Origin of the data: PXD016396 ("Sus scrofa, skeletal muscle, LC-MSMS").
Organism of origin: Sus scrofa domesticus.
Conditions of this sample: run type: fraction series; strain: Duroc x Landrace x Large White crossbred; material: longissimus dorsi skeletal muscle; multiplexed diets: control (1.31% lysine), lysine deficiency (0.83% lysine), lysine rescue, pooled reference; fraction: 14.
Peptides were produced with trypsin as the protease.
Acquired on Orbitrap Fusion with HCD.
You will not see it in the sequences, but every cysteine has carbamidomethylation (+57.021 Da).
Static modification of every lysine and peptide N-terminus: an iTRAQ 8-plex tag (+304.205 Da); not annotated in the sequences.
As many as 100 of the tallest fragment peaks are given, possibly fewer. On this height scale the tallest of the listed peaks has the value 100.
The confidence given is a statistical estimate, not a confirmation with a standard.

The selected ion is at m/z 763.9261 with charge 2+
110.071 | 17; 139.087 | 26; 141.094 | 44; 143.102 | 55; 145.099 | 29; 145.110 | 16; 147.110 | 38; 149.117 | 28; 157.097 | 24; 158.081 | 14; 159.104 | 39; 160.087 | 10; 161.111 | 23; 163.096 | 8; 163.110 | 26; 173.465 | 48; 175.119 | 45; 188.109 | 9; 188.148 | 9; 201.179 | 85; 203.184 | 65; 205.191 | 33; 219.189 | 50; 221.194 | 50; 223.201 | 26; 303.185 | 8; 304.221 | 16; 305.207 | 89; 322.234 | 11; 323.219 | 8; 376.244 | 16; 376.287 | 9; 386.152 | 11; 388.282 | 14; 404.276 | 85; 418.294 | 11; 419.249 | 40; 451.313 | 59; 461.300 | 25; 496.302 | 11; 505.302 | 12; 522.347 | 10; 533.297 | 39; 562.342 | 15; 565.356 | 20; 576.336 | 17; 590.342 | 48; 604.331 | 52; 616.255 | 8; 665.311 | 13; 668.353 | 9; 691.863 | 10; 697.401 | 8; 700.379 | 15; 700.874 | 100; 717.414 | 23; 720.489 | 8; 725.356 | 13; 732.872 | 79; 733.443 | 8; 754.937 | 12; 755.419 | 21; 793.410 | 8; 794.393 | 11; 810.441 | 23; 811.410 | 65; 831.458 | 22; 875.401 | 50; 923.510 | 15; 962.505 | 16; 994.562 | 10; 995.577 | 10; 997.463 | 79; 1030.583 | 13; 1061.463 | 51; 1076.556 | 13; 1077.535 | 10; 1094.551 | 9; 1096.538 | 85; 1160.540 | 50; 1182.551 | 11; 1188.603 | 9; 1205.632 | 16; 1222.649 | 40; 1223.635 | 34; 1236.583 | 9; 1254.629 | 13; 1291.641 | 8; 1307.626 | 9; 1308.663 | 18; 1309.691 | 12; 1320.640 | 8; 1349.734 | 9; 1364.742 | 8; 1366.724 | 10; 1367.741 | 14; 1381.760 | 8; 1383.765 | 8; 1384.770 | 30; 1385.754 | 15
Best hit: NNAINMNK, 50%; NNALNMNK, 50%
Peak assignments, assuming the first: {"y1": 451.313, "b3": 604.331, "b1": 419.249, "b2": 533.297, "y4": 810.441, "b4": 717.414, "b5": 831.458, "precursor-NH3 2+": 755.419, "y2": 565.356, "a3": 576.336, "b6": 962.505, "b4-NH3": 700.379, "y5": 923.510, "b7": 1076.556, "a2": 505.302, "precursor-H2O 2+": 754.937, "y6": 994.562, "y4-NH3": 793.410}